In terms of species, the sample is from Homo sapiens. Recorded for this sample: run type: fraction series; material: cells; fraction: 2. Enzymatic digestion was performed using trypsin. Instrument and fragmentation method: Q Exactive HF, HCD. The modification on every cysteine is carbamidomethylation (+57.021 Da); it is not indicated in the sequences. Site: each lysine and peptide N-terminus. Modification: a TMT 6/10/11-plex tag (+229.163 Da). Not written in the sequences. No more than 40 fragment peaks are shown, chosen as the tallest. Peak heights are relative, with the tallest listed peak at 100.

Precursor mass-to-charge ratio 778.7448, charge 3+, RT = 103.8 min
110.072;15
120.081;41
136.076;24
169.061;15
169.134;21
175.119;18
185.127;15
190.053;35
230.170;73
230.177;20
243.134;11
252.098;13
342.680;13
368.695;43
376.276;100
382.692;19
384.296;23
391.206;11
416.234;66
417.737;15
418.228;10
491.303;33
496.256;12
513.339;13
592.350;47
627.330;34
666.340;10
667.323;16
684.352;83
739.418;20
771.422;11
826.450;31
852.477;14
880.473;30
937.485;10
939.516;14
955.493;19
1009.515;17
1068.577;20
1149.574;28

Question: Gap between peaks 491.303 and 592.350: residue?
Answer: Observed 101.047, residue mass 101.048, matched to threonine (T).

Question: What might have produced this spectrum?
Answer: ADPNGPVEGTVIESFTDK (prob. 99%)

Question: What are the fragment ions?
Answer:
120.081  imm(F)
230.170  cleaved tag
243.134  int IE
376.276  y1
416.234  b2
491.303  y2
592.350  y3
627.330  b4
666.340  b5-H2O
667.323  b5-NH3
684.352  b5
739.418  y4
826.450  y5
852.477  a7
880.473  b7
937.485  y6-H2O
955.493  y6
1009.515  b8
1068.577  y7
1149.574  b10-H2O

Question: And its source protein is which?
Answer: Translation initiation factor IF-2, mitochondrial (MTIF2, P46199), residues 349 to 366.

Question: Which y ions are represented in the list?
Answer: y1, y2, y3, y4, y5, y6 and y7.

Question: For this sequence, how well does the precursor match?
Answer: Compared with the calculated m/z (778.7458), the error amounts to -1.3 ppm.

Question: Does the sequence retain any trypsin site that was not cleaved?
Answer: Missed cleavages: none.